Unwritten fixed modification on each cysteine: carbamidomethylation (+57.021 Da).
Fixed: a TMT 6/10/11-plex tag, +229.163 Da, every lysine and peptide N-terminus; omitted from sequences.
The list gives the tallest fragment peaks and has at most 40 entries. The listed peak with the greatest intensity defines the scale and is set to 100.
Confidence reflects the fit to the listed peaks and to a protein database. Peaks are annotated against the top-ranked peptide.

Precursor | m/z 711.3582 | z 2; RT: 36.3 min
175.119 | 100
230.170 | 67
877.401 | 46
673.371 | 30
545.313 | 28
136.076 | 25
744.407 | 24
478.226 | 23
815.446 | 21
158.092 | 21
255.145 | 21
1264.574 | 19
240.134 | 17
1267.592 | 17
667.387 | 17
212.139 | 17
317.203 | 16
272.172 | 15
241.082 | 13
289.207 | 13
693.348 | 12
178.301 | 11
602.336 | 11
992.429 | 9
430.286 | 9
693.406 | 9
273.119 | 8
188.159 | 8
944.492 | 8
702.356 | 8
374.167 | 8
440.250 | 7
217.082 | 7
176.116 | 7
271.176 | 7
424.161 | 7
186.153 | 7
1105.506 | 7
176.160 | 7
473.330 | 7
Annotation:
158.092 → y1-NH3
175.119 → y1
217.082 → ES internal
230.170 → whole tag
273.119 → y2-NH3
289.207 → a1
317.203 → b1
374.167 → y3-NH3
430.286 → b2
478.226 → y4
545.313 → b3
602.336 → b4
673.371 → b5
702.356 → prec-H2O²⁺
744.407 → b6
815.446 → b7
877.401 → y9
944.492 → b8
992.429 → y10
1105.506 → y11
Possible identities:
1) SLDGAAAESTDR | very high, 99%
Modifications: only the fixed ones
Monoisotopic mass: 1420.6997 Da
Bonds covered: 9 of 11
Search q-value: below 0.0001
Protein: Protein 4.1 (Epb41, Q3UH12)
Protein positions: 266-277
Measured neutral mass: 1420.702 Da

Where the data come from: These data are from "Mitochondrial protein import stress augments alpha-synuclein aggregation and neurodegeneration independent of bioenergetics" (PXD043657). The sample was obtained from Mus musculus. Conditions of this sample: material: spinal cord, Triton X-100 insoluble fraction; extract: 0.5% Triton X-100 insoluble fraction. Digestion protease: trypsin. Run on Orbitrap Fusion Lumos.